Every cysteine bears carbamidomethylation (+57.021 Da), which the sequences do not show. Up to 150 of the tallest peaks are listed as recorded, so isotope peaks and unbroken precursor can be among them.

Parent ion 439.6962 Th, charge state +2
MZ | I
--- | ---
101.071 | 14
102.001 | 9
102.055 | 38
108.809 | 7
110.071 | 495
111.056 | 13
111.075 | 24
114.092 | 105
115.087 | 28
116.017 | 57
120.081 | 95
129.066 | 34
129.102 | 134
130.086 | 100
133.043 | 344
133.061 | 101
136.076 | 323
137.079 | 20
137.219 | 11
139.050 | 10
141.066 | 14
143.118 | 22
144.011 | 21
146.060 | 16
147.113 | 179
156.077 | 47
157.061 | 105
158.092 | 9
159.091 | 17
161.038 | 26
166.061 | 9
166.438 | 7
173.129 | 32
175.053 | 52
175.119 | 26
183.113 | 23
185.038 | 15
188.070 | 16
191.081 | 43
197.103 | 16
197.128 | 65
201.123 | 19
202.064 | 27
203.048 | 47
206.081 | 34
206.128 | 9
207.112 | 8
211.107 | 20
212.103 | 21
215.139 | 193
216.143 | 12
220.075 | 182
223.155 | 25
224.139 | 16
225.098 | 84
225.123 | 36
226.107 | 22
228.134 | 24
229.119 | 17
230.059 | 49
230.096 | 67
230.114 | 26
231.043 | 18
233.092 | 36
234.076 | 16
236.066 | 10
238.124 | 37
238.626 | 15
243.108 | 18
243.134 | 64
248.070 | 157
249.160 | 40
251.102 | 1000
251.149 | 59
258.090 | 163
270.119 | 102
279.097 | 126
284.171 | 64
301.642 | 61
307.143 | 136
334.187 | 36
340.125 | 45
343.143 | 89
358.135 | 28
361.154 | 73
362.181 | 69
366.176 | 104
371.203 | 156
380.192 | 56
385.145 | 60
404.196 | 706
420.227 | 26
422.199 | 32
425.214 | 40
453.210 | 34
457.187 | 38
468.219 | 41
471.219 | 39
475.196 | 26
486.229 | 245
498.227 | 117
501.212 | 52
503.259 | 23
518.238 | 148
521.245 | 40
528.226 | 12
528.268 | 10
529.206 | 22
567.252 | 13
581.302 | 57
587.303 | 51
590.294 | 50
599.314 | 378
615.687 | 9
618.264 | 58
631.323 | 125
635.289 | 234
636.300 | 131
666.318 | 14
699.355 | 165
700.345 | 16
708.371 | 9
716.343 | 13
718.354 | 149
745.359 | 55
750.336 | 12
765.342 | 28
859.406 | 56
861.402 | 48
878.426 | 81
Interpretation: CSLNPCK
Estimated probability: 0.99
Calculated monoisotopic mass: 877.3786 Da; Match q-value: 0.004; Species: Xenopus laevis; Stretches of unproven order: none
Fragment matches:
147.113  y1
307.143  y2
404.196  y3
518.238  y4
631.323  y5
718.354  y6
248.070  b2
361.154  b3
475.196  b4
129.102  y1-H2O
130.086  y1-NH3
501.212  y4-NH3
700.345  y6-H2O
230.059  b2-H2O
343.143  b3-H2O
457.187  b4-H2O
133.043  a1
220.075  a2

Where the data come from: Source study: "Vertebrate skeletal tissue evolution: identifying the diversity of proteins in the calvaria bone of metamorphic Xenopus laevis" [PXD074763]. Material from Xenopus laevis was analysed. Enzyme: trypsin. Mass spectrometer: Q Exactive HF-X. Peaks come from MaxQuant's processed lists, in which most multiply charged fragments are given as 1+.